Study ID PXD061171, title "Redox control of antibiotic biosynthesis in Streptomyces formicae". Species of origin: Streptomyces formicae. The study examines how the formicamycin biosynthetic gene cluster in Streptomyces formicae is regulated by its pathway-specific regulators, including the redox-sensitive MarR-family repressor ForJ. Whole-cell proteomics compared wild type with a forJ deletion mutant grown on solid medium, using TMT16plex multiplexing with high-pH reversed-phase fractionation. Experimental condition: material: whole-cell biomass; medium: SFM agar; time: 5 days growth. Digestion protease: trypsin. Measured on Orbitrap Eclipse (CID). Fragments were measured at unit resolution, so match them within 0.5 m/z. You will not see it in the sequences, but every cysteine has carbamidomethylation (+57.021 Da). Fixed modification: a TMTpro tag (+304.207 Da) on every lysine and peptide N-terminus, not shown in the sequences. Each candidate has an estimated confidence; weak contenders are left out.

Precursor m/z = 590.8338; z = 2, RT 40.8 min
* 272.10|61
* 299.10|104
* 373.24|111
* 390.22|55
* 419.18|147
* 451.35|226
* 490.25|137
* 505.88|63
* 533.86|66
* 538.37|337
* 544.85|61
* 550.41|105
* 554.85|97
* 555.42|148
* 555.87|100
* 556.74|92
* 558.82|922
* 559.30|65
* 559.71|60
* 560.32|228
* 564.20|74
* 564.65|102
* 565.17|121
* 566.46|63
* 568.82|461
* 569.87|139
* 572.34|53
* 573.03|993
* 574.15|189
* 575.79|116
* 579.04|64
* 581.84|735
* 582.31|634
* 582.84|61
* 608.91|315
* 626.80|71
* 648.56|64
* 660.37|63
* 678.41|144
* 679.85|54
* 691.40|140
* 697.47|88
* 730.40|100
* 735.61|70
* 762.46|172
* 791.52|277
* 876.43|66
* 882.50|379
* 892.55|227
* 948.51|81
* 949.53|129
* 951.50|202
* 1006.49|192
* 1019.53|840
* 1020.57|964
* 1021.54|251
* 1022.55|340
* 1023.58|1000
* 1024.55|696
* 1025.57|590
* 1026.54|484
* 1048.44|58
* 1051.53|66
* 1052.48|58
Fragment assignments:
390.22	y4
691.40	y7
762.46	y8
419.18	b1
490.25	b2
678.41	b4
791.52	b5
892.55	b6
949.53	b7
1006.49	b8
272.10	y3-NH3
572.34	y6-H2O
660.37	b4-H2O
581.84	prec-H2O^2
Peptide: NATSITGGR
Confidence: very strong
Elemental formula: C42[13C]7H86N14[15N]2O17
Explained intensity: 17%
Backbone bonds with an ion: 7 of 8
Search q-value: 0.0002
Source protein: Uncharacterized protein (KY5_0086, A0A291Q0T6)
Residues: 461-469
Species: Streptomyces formicae
Observed mass: 1179.653 Da